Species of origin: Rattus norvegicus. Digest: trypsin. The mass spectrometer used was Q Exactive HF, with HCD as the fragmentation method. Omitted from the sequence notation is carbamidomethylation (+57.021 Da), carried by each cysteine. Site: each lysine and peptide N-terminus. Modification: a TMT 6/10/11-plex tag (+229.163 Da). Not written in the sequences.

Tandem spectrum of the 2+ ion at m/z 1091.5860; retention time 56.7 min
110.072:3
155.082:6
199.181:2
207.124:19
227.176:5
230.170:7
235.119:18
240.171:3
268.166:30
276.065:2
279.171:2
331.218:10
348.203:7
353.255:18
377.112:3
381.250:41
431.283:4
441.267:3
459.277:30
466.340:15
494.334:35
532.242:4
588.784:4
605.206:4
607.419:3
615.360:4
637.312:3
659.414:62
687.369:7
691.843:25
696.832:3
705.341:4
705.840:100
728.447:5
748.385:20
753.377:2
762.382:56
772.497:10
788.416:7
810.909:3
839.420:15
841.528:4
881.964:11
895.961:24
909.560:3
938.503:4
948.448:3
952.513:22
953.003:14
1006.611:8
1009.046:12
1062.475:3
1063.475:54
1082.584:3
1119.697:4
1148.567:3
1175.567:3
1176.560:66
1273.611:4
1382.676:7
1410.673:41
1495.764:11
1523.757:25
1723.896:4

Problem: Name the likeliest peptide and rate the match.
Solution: TQPMTCDLPHLPGLLLF
Probability correct: 0.99

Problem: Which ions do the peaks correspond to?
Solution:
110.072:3 H immonium
155.082:6 internal PG
199.181:2 internal LL-CO
207.124:19 internal PH-CO
227.176:5 internal LL
230.170:7 whole tag
235.119:18 internal PH
240.171:3 ?
268.166:30 internal LPG
276.065:2 internal CD
279.171:2 y2
331.218:10 b1
348.203:7 internal LPH
353.255:18 ?
377.112:3 internal TCD
381.250:41 internal LPGL
431.283:4 a2
441.267:3 b2-H2O
459.277:30 b2
466.340:15 ?
494.334:35 internal PGLLL
532.242:4 ?
588.784:4 ?
605.206:4 internal PMTCD
607.419:3 ?
615.360:4 internal PHLPGL
637.312:3 ?
659.414:62 y6
687.369:7 b4
691.843:25 ?
696.832:3 b10-H2O++
705.341:4 ?
705.840:100 b10++
728.447:5 ?
748.385:20 ?
753.377:2 b11-H2O++
762.382:56 b11++
772.497:10 y7
788.416:7 b5
810.909:3 b12++
839.420:15 b13++
841.528:4 ?
881.964:11 ?
895.961:24 b14++
909.560:3 y8
938.503:4 ?
948.448:3 b6
952.513:22 ?
953.003:14 ?
1006.611:8 y9
1009.046:12 b16++
1062.475:3 ?
1063.475:54 b7
1082.584:3 prec-H2O++
1119.697:4 y10
1148.567:3 a8
1175.567:3 ?
1176.560:66 b8
1273.611:4 b9
1382.676:7 a10
1410.673:41 b10
1495.764:11 a11
1523.757:25 b11
1723.896:4 y15